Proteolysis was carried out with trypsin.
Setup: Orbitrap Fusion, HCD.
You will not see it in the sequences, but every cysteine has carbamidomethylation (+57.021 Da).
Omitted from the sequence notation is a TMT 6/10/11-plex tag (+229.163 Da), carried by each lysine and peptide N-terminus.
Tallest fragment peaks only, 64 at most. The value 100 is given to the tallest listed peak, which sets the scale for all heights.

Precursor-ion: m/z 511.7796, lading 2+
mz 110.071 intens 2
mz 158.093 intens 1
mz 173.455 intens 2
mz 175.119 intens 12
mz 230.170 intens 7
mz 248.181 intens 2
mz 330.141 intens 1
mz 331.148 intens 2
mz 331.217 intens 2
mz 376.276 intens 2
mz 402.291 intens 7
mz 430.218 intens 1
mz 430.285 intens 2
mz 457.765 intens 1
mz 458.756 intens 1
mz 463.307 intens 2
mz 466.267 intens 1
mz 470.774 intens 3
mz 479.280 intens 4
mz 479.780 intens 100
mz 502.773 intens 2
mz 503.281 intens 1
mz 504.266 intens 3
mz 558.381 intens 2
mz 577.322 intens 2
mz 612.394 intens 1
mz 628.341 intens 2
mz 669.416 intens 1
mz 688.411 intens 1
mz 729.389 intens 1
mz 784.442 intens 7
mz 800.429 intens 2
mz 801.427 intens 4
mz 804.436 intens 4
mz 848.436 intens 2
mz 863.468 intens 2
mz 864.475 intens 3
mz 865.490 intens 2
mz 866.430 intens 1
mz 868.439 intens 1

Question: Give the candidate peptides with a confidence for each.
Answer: TVM[Oxidation]VGDR
ID confidence: confident

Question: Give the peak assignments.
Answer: y1-NH3 158.093, y1 175.119, intact tag 230.170, y3-NH3 330.141, b1 331.217, a2 402.291, b2 430.285, p-CH4SO^2+ 479.780, p-H2O^2+ 502.773, b3 577.322, b4-CH4SO 612.394, y6-CH4SO 628.341, b5-CH4SO 669.416, b6-CH4SO 784.442, b6 848.436

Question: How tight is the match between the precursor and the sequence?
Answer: The calculated m/z equals 511.7787; accordingly, the error equals +1.7 ppm.